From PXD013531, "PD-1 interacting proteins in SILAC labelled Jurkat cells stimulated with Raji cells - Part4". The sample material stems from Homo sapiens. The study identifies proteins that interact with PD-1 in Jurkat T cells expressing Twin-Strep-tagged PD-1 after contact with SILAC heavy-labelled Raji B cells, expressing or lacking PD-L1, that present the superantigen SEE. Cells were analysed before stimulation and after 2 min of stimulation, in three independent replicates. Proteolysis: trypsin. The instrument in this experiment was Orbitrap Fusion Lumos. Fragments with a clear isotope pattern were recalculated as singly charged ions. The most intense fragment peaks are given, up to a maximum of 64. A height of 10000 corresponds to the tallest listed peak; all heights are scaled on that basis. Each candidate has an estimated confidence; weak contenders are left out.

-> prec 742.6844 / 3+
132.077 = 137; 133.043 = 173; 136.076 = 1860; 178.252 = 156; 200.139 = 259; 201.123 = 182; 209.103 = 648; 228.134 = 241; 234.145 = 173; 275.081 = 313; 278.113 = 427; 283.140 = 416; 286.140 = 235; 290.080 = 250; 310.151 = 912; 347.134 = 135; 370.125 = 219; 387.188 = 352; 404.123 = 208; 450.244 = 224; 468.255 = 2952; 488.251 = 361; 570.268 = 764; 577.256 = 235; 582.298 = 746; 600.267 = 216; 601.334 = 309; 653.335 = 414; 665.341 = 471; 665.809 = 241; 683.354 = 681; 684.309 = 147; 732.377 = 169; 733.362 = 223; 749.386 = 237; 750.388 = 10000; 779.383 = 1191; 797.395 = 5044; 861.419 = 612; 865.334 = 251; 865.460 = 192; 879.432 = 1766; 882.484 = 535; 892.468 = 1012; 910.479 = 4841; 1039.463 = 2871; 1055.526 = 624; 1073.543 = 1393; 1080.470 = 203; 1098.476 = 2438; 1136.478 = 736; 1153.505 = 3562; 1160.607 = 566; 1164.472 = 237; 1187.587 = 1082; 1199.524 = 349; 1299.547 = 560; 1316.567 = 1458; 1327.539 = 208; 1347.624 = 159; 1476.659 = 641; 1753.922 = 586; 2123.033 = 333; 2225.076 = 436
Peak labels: 468.255 [y4], 582.298 [y5], 653.335 [y6], 750.388 [y7], 879.432 [y8], 1039.463 [y9], 1153.505 [y10], 577.256 [y10^2+], 1316.567 [y11], 209.103 [b2], 310.151 [b3], 570.268 [b5], 683.354 [b6], 797.395 [b7], 910.479 [b8], 1073.543 [b9], 1187.587 [b10], 1347.624 [b11], 1476.659 [b12], 450.244 [y4-H2O], 283.140 [y5-NH3^2+], 732.377 [y7-H2O], 733.362 [y7-NH3], 861.419 [y8-H2O], 1136.478 [y10-NH3], 1299.547 [y11-NH3], 665.341 [b6-H2O], 779.383 [b7-H2O], 892.468 [b8-H2O], 1055.526 [b9-H2O], 882.484 [a8], 200.139 [internal-IN-CO], 228.134 [internal-IN], 275.081 [internal-NC[Carbamidomethyl]], 278.113 [internal-YN], 290.080 [internal-C[Carbamidomethyl]E], 404.123 [internal-NC[Carbamidomethyl]E], 488.251 [internal-PYIN], 601.334 [internal-PYINI], 133.043 [immonium C(cam)], 136.076 [immonium Y]
Proposed peptide: AHTPYINIYNC[Carbamidomethyl]EPANPSEK[Label:13C(6)15N(2)]
Estimated confidence: 0.99
PTMs: carbamidomethylation on C11 and a heavy SILAC label on K19
Elemental formula: C91[13C]6H144N24[15N]2O32S
Precursor error: +0.5 ppm
Share of listed intensity explained: 86%
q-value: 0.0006
Protein match: B-lymphocyte antigen CD20 (MS4A1, P11836)
Precursor neutral mass: 2225.031 Da
Order not shown by the fragments: A1-H2, P4-Y5, P16-K19